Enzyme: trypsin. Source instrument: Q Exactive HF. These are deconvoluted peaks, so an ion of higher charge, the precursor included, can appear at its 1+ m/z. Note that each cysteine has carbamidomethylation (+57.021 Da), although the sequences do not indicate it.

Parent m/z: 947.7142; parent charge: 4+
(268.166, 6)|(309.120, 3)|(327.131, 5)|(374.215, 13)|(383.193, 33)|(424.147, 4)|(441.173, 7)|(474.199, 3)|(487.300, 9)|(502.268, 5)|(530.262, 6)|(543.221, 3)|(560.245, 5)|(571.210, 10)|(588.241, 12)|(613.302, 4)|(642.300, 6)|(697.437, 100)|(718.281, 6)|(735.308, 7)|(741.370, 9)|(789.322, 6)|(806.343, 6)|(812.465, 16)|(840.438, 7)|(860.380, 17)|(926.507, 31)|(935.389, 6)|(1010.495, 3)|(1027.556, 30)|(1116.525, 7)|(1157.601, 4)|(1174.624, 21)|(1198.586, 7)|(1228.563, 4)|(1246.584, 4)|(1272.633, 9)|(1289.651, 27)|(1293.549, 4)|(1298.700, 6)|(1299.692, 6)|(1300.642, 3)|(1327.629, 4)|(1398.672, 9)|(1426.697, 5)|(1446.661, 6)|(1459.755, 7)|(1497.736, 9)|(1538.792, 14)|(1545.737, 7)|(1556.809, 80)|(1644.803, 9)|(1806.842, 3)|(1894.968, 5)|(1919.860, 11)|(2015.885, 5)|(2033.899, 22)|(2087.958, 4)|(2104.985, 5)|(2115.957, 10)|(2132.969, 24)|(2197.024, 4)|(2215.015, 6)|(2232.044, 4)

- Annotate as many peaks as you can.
  374.22 (y3), 487.30 (y4), 697.44 (y6), 812.47 (y7), 926.51 (y8), 1027.56 (y9), 1174.62 (y10), 1289.65 (y11), 1459.76 (y13), 1556.81 (y14), 327.13 (b3), 441.17 (b4), 588.24 (b5), 735.31 (b6), 806.34 (b7), 935.39 (b8), 1293.55 (b11), 1919.86 (b17), 2033.90 (b18), 2132.97 (b19), 2232.04 (b20), 1116.53 (b20(2+)), 1157.60 (y10-NH3), 1272.63 (y11-NH3), 1538.79 (y14-H2O), 309.12 (b3-H2O), 424.15 (b4-NH3), 571.21 (b5-NH3), 718.28 (b6-NH3), 789.32 (b7-NH3), 2015.89 (b18-H2O), 2115.96 (b19-NH3), 2215.02 (b20-NH3), 560.25 (a5), 2104.99 (a19), 268.17 (internal PGI), 383.19 (internal PGID), 474.20 (internal PDNF), 530.26 (internal PGIDF)

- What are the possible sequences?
  NPDNFFAETEQVAFHTANVVPGIDFTNDPLLQAR (confidence 99%)